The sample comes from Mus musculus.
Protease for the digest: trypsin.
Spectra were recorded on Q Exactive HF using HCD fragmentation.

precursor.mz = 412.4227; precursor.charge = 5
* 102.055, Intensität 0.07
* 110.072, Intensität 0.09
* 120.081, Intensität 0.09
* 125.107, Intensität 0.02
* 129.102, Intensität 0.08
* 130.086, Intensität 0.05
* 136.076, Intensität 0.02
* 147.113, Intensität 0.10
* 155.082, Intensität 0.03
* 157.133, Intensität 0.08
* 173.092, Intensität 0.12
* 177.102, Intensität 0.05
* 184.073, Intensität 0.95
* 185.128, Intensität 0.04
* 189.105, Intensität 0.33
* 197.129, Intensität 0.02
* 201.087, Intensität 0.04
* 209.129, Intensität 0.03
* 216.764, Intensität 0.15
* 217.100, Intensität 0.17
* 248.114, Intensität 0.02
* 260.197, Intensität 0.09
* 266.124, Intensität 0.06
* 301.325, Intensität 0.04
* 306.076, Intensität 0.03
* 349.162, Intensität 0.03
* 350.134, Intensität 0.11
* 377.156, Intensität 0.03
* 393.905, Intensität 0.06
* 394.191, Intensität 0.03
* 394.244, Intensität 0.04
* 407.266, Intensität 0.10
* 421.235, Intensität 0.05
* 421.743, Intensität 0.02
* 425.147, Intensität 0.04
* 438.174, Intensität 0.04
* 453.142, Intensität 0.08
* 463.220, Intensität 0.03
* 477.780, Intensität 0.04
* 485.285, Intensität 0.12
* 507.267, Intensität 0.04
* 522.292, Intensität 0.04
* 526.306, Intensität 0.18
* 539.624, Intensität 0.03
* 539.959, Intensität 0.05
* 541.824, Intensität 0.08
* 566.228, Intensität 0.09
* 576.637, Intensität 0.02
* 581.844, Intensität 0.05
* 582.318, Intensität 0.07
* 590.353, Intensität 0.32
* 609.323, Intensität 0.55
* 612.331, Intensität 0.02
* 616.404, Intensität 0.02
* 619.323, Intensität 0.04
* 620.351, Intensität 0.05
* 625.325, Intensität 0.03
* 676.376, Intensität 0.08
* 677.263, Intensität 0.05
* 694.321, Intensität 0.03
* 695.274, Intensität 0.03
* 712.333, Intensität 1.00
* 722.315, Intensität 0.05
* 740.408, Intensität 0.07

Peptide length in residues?
The peptide has 18 residues.

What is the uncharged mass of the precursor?
Taking the proton mass 1.00728 off the m/z and then multiplying by 5 gives 2057.077 Da.

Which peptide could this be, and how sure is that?
1. IAEGAHQGDPLSRYIFRK (99%)

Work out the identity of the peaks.
* 102.055 = immonium E
* 110.072 = immonium H
* 120.081 = immonium F
* 129.102 = y1-H2O
* 130.086 = y1-NH3
* 136.076 = immonium Y
* 147.113 = y1
* 157.133 = a2
* 185.128 = b2
* 266.124 = GAH internal
* 393.905 = y9+++
* 438.174 = HQGD internal
* 485.285 = y7++
* 539.624 = y13+++
* 539.959 = y13+++ iso1
* 541.824 = y8++
* 581.844 = y9-NH3++
* 582.318 = y15+++
* 590.353 = y9++
* 625.325 = y16+++
* 676.376 = y11++
* 740.408 = y12++

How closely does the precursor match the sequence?
m/z (calc) = 412.4234; error = -1.7 ppm.

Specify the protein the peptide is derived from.
N-acetyl-D-glucosamine kinase (Nagk, Q9QZ08), residues 220 to 237.

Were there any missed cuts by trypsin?
2 (after R13 and R17).

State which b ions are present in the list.
b2.